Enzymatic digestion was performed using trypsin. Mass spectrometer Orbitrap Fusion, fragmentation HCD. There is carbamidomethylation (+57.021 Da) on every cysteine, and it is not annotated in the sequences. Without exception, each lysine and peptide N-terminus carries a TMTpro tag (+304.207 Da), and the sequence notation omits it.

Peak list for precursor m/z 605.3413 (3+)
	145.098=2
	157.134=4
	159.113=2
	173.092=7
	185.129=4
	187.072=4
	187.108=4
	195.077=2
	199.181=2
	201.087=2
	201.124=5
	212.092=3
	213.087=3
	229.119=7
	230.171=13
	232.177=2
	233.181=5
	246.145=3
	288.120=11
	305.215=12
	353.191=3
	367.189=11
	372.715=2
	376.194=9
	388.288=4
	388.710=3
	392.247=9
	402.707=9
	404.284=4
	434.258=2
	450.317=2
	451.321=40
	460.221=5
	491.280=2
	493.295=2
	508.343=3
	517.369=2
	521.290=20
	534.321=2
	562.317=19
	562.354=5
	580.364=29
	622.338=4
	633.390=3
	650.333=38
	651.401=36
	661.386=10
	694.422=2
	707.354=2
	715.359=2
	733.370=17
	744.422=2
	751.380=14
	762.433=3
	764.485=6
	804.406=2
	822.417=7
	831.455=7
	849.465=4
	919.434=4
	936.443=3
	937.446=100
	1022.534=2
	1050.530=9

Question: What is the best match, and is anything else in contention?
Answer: SEETADLLAEK [99%]

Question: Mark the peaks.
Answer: 937.446 b6, 451.321 y1, 650.333 b3, 651.401 y3, 580.364 y2, 521.290 b2, 733.370 b4-H2O, 751.380 b4, 305.215 whole tag, 288.120 int(TAD), 1050.530 b7, 392.247 b1, 173.092 int(TA), 229.119 int(DL), 822.417 b5, 764.485 y4, 562.354 y2-H2O, 201.124 int(DL-CO), 185.129 int(LA), 157.134 int(LA-CO), 187.072 int(AD), 622.338 a3, 919.434 b6-H2O, 633.390 y3-H2O, 201.087 int(AE), 493.295 a2, 1022.534 a7, 145.098 int(TA-CO), 804.406 b5-H2O

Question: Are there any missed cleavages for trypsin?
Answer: Zero missed sites.